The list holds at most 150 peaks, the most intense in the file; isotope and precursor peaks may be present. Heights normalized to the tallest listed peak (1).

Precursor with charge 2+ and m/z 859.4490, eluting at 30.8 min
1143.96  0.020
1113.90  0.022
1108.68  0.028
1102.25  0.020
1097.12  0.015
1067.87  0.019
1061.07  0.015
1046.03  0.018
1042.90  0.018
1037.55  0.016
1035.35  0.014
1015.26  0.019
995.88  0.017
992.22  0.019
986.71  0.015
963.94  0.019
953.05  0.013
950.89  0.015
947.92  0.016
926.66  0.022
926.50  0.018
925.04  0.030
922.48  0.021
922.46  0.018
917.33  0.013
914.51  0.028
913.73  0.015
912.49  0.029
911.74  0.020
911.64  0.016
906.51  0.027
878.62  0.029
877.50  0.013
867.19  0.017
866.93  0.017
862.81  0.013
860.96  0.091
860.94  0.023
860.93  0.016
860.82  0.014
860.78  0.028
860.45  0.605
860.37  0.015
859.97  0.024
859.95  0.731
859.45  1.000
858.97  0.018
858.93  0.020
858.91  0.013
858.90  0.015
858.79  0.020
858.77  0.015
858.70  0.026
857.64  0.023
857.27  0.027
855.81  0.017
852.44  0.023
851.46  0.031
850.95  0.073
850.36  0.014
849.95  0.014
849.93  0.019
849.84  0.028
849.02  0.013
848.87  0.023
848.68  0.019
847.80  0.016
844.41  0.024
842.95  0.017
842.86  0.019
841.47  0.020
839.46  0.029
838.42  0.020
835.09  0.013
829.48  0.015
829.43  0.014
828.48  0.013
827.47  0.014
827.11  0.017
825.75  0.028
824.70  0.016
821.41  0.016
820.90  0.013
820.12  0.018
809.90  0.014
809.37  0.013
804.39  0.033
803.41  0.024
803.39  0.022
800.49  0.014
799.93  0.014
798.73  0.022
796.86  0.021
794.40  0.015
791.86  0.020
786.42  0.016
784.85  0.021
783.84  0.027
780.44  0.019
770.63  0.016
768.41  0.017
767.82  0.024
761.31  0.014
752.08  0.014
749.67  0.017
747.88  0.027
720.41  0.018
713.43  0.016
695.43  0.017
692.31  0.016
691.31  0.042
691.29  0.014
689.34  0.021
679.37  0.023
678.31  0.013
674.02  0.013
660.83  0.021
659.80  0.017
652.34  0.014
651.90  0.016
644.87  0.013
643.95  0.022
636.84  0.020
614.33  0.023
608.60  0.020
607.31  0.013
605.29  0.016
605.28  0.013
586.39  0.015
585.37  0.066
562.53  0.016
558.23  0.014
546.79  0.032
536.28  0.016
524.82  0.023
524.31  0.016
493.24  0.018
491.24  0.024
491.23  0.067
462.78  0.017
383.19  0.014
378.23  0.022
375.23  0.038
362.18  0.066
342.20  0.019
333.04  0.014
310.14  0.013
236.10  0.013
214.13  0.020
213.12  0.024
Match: [Gln->pyro-Glu]-QIHEAEISNQPLSRL (almost certain, 99%)
Molecular formula: C74H120N22O25
Calculated monoisotopic mass: 1716.8795 Da
Error: +2.3 ppm
Matched intensity: 53%
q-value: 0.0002
Peaks accounted for:
ion	m/z
precursor^2+	859.45
precursor^2+ iso1	859.95
precursor^2+ iso2	860.45
precursor-17^2+	850.95
b4	491.23
b3	362.18
y5	585.37
b6	691.31
y3	375.23
b7	804.39
y8	914.51
y11^2+	614.33
y6-18	695.43
b6 iso1	692.31
y6	713.43
y7	827.47

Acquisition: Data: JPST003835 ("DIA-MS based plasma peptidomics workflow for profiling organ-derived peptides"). In terms of species, the sample is from Mus musculus. Sample details: material: pancreas; extract: endogenous peptide extract. Sample preparation did not include digestion with a protease. Instrument: timsTOF HT.